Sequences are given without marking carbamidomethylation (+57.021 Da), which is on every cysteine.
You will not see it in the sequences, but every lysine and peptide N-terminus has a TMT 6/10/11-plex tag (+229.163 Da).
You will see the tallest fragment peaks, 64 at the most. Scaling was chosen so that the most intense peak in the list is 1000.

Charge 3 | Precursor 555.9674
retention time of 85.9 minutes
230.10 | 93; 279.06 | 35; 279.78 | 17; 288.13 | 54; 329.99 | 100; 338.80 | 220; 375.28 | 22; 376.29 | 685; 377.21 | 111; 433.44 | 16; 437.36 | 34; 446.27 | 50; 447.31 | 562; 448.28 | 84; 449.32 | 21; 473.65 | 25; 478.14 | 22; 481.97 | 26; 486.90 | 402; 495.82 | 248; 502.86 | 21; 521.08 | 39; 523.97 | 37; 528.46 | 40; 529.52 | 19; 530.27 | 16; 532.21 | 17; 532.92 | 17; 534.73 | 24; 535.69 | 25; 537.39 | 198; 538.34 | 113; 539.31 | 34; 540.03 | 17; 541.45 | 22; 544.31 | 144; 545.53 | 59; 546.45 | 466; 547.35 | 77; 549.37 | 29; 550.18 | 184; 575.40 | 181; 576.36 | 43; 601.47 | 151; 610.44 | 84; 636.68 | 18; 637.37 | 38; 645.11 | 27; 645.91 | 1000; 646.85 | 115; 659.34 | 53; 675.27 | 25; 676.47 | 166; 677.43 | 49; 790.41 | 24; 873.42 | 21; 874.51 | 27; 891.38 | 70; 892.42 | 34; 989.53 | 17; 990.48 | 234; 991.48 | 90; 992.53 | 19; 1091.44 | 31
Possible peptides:
1. GLDCDTVTQAK: 99%
Modifications: only the fixed ones
Elemental formula: C64[13C]8H122N16[15N]2O24S
Mass error: -0.3 ppm
Explained intensity: 76%
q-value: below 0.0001
From protein: Plexin-A1 (PLXNA1, Q9UIW2)
Protein's organism: Homo sapiens
Labelled peaks: {"338.80": "y4++", "376.29": "y1", "377.21": "y1 13C", "446.27": "b6++", "447.31": "y2", "448.28": "y2 13C", "486.90": "b7-H2O++", "495.82": "b7++", "537.39": "b8-H2O++", "546.45": "b8++", "550.18": "precursor-H2O+++", "575.40": "y3", "601.47": "b9-H2O++", "610.44": "b9++", "645.91": "b10++", "675.27": "b4", "676.47": "y4", "677.43": "y4 13C", "790.41": "b5", "873.42": "b6-H2O", "891.38": "b6", "892.42": "b6 13C", "990.48": "b7", "1091.44": "b8"}

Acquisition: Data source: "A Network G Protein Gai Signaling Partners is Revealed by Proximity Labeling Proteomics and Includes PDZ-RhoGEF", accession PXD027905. Organism: Homo sapiens. Proteolysis was carried out with trypsin. Acquired on Orbitrap Fusion with CID. Low-resolution MS/MS; allow 0.5 m/z on fragment masses.